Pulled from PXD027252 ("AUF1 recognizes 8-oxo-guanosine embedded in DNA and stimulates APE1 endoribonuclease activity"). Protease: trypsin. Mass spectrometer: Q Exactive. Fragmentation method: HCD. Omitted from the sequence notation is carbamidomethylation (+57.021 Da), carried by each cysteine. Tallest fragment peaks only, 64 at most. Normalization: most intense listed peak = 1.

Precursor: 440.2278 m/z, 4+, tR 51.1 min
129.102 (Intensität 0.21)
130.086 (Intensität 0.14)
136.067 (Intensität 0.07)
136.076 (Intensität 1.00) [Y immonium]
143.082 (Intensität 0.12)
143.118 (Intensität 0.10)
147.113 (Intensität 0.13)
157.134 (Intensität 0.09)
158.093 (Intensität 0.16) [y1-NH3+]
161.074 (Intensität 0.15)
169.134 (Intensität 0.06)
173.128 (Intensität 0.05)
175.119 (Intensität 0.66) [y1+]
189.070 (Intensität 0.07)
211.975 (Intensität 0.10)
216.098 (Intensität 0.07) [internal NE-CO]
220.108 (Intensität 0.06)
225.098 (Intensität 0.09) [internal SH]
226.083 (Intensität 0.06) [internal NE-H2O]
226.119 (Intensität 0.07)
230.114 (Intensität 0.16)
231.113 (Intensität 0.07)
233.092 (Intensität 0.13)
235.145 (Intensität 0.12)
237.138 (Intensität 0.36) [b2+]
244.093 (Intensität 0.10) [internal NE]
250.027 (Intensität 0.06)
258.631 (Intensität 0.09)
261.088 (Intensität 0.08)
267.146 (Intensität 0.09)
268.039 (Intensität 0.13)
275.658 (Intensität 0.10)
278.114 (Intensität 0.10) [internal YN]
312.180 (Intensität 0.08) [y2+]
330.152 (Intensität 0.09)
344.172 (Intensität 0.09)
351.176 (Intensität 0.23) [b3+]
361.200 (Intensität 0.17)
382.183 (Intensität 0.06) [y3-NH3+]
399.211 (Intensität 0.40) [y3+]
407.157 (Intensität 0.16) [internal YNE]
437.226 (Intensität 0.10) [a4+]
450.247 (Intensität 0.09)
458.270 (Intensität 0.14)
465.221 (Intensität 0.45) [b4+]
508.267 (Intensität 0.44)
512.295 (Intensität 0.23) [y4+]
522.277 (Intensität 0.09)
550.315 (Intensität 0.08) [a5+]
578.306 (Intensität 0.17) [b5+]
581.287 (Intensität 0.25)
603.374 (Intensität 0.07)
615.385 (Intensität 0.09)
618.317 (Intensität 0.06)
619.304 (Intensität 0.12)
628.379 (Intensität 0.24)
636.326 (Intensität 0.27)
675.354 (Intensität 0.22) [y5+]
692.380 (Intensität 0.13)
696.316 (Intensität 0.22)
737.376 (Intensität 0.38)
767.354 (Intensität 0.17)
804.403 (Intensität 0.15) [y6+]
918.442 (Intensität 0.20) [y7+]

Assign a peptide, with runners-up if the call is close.
VHNNIVYNEYISHR (near certain, 99%)

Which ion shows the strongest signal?
Identity of m/z 136.076: Y immonium - the immonium ion of tyrosine.

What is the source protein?
DNA/RNA-binding protein KIN17 (KIN, O60870), residues 89 to 102.